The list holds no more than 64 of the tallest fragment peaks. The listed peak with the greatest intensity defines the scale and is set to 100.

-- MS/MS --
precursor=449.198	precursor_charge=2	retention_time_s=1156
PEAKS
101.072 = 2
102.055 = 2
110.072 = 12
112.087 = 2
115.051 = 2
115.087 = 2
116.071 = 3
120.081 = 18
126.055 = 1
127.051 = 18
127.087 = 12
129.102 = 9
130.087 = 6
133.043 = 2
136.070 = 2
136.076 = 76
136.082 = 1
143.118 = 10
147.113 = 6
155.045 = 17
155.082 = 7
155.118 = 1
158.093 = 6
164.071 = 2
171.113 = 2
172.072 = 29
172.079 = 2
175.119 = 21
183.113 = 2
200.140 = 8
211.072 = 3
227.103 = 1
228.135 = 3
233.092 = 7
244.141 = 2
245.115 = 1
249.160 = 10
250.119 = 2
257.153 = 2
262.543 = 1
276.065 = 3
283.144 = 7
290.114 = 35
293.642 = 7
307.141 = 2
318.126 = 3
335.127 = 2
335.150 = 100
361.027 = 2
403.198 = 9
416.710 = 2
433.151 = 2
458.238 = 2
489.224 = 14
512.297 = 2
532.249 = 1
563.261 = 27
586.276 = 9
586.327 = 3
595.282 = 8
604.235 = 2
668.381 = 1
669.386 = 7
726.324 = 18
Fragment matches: 175.12 [y1 +R], 335.15 [y2 +C(cam)], 563.26 [y4 +LD], 726.32 [y5 +Y], 172.07 [b2 +GN], 158.09 [y1-17], 318.13 [y2-17], 433.15 [y3-17], 155.05 [b2-17], 307.14 [a3], 276.07 [internal-DC(cam)], 112.09 [immonium R-17], 133.04 [immonium C(cam)], 136.08 [immonium Y]
Peptide call: GNYLDC(cam)R
Certainty: 85%
Lower-ranked matches: anything else (prob. 15%)
Elemental formula: C36H56N12O13S | Theoretical neutral mass: 896.3811 Da | Explained intensity: 53% | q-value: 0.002 | From protein: Serine protease 23 (PRSS23, O95084) | Location: 375-381 | Species: Homo sapiens | Observed mass: 896.381 Da | Stretches of unproven order: G1-N2, L4-D5

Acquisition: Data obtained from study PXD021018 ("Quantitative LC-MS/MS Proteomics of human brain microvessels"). The sample under study is from Homo sapiens. The sample: material: brain microvessels; extract: tryptic peptides (FASP). Digestion enzyme: trypsin. Instrument used: Q Exactive HF. Fragmentation used: HCD.